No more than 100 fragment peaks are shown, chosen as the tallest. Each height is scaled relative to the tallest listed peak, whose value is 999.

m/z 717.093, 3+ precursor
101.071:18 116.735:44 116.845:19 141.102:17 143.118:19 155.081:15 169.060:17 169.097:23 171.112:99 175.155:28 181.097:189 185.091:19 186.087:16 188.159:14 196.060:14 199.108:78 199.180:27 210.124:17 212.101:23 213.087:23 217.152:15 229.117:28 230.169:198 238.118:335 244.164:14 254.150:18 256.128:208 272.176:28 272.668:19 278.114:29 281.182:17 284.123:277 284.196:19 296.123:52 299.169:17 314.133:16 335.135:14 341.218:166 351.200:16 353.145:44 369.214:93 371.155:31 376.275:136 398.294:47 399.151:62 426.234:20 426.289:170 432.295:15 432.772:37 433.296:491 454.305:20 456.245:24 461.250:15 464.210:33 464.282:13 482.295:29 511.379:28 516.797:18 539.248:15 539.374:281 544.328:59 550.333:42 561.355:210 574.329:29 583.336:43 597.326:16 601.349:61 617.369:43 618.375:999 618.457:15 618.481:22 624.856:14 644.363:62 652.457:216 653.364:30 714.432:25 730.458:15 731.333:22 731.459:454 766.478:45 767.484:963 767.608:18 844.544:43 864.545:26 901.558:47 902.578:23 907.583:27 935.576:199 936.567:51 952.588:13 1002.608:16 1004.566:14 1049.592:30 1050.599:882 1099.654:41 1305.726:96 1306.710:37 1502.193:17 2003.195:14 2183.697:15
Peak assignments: 101.071 imm Q, 141.102 int(PA-CO), 143.118 int(GI-CO), 169.097 int(PA), 171.112 int(GI), 181.097 int(PT-H2O), 185.091 int(DP-CO), 186.087 int(GQ), 199.108 int(PT), 213.087 int(DP), 217.152 y_2²⁺, 229.117 int(LD), 230.169 intact tag, 238.118 int(PTG-H2O), 256.128 int(PTG), 272.668 y_3-NH3²⁺, 281.182 y_3²⁺, 284.123 int(DPA), 284.196 int(GIL), 296.123 int(DPT-H2O), 299.169 int(LGQ), 314.133 int(DPT), 341.218 int(GILG), 369.214 int(PTGI), 371.155 int(DPTG), 376.275 y_1, 398.294 a_2, 399.151 int(DPAD), 426.289 b_2, 433.296 y_2, 482.295 int(PTGIL), 511.379 a_3, 539.248 int(PADPTG), 539.374 b_3, 544.328 y_3-NH3, 550.333 y_9²⁺, 561.355 y_3, 601.349 y_4-NH3, 618.375 y_4, 652.457 b_4, 714.432 y_5-NH3, 731.459 y_5, 767.484 b_5, 844.544 y_6, 864.545 b_6, 901.558 y_7, 907.583 a_7, 935.576 b_7, 1002.608 y_8, 1050.599 b_8, 1305.726 b_11
Peptide: [+229.1629]-PVILDPADPTGILGQGK[+229.1629] - confident, 99%
Formula: C92[13C]8H167N21[15N]2O28
Calculated mass: 2148.2560 Da
Cleavages seen: 15 of 16
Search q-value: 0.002
Precursor neutral mass: 2148.257 Da

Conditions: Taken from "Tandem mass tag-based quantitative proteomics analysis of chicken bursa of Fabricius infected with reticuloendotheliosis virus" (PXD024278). Sample source (organism): Gallus gallus. Bursa ground in liquid nitrogen, TCA/acetone precipitation, SDS lysis, trypsin digestion, TMT labelling and pooling, high-pH reversed-phase fractionation into 6 fractions; nanoLC (EASY-nLC 1000) Q Exactive Plus DDA. Sample details: strain: specific-pathogen-free chicken; material: bursa of Fabricius; fraction: 5. Protease for the digest: trypsin. MS instrument: Q Exactive Plus | fragmentation: HCD.